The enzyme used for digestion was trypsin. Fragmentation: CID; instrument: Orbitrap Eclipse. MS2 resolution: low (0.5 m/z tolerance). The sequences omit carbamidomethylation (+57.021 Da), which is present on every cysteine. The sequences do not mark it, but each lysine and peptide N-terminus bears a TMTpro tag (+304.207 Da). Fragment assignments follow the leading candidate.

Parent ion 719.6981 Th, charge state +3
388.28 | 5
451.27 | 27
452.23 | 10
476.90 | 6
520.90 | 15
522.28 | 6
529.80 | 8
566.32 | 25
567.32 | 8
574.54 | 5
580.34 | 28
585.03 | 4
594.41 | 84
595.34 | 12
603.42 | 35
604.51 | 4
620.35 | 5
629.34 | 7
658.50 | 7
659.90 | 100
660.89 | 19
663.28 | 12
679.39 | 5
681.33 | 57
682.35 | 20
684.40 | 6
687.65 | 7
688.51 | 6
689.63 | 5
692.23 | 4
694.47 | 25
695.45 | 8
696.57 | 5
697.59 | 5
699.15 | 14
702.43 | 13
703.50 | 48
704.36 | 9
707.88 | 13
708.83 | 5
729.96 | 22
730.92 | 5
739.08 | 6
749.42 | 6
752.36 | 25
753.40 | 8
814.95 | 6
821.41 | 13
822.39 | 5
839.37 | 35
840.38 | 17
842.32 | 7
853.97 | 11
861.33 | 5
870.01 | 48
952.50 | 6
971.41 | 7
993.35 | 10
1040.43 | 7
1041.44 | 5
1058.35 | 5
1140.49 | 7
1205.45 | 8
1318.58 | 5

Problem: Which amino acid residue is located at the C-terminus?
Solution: It is lysine (K).

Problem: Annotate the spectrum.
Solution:
451.27 → y(1) +K
566.32 → y(2) +D
681.33 → y(3) +D
752.36 → y(4) +A
839.37 → y(5) +S
952.50 → y(6) +L
476.90 → y(6)(2+)
658.50 → y(9)(2+) +ESF
679.39 → b(4)
842.32 → b(5) +Y
971.41 → b(6) +E
1058.35 → b(7) +S
529.80 → b(7)(2+)
1205.45 → b(8) +F
603.42 → b(8)(2+)
1318.58 → b(9) +L
659.90 → b(9)(2+)
703.50 → b(10)(2+) +S
853.97 → b(13)(2+) +ADD
663.28 → y(3)-H2O
821.41 → y(5)-H2O
1040.43 → b(7)-H2O
520.90 → b(7)-H2O(2+)
694.47 → b(10)-H2O(2+)
729.96 → b(11)-H2O(2+)
580.34 → a(3)
452.23 → y(1)+i
567.32 → y(2)+i
682.35 → y(3)+i
753.40 → y(4)+i
840.38 → y(5)+i
1041.44 → b(7)-H2O+i

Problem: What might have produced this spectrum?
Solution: SESAYESFLSADDK
Match probability: 99%